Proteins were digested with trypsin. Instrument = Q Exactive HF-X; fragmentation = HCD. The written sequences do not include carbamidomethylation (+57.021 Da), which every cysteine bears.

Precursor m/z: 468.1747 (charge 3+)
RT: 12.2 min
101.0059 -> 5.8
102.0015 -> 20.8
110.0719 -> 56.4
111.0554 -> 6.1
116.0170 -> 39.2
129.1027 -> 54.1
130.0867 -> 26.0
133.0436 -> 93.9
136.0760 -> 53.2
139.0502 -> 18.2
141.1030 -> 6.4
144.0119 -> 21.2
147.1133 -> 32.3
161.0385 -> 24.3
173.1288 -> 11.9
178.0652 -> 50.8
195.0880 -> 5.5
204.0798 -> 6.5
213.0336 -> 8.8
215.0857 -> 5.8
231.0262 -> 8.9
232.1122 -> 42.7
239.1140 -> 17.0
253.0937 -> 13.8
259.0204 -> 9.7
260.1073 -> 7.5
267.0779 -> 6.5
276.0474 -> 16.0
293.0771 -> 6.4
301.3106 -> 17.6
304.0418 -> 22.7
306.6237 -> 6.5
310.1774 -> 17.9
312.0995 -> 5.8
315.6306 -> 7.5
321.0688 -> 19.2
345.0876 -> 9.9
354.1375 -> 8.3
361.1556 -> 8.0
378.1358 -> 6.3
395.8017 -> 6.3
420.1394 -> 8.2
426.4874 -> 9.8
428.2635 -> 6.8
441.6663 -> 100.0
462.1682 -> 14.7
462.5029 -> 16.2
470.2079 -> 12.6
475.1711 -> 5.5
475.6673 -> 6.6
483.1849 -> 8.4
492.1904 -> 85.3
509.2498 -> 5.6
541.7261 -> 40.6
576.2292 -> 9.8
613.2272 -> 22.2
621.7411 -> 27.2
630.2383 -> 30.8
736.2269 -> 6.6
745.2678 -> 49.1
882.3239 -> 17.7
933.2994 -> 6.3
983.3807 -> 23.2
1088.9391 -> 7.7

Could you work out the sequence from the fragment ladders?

A neutral mass of 1401.502 Da follows from the precursor at m/z 468.1747 with charge 3+.

y ions, from the C-terminus, starting at water plus a proton (19.018):
y1 147.1133: +128.0955 = K
y2 310.1774: +163.0641 = Y
y3 470.2079: +160.0305 = C(+57.02)
y4 630.2383: +160.0304 = C(+57.02)
y5 745.2678: +115.0295 = D
y6 882.3239: +137.0561 = H
y7 983.3807: +101.0568 = T
What remains between the final y ion and the whole peptide (MH+)? 419.13 = a stretch of undetermined residues

Start at 1.007 (a proton) and follow the b series from the N-terminus:
b2 321.0688: +320.0615 = maybe C(+57.02) + C(+57.02)
b3 420.1394: +99.0706 = V
b? 933.2994: +513.1600 = a stretch of undetermined residues
What remains between the final b ion and the whole peptide (MH+, less water)? 451.20 = a stretch of undetermined residues

What the steps support is (320.0615 Da)VTHDCCYK; they leave the rest open.

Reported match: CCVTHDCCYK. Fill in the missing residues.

320.0615 Da is C(cam)C(cam), whose residues add up to 320.061.
Peptide mass: 1401.493 Da (calculated).

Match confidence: firm
Peak annotations:
m/z 147.1133: y1
m/z 310.1774: y2
m/z 470.2079: y3
m/z 630.2383: y4
m/z 745.2678: y5
m/z 882.3239: y6
m/z 441.6663: y6++
m/z 983.3807: y7
m/z 492.1904: y7++
m/z 541.7261: y8++
m/z 621.7411: y9++
m/z 321.0688: b2
m/z 420.1394: b3
m/z 933.2994: b7
m/z 129.1027: y1-H2O
m/z 130.0867: y1-NH3
m/z 483.1849: y7-H2O++
m/z 613.2272: y9-NH3++
m/z 378.1358: b6-H2O++
m/z 133.0436: a1
m/z 293.0771: a2
m/z 462.1682: prec-H2O+++
m/z 462.5029: prec-NH3+++
m/z 232.1122: int(CV-CO)
m/z 239.1140: int(TH)
m/z 253.0937: int(HD)
m/z 260.1073: int(CV)
m/z 361.1556: int(CVT)
m/z 110.0719: imm. H
m/z 136.0760: imm. Y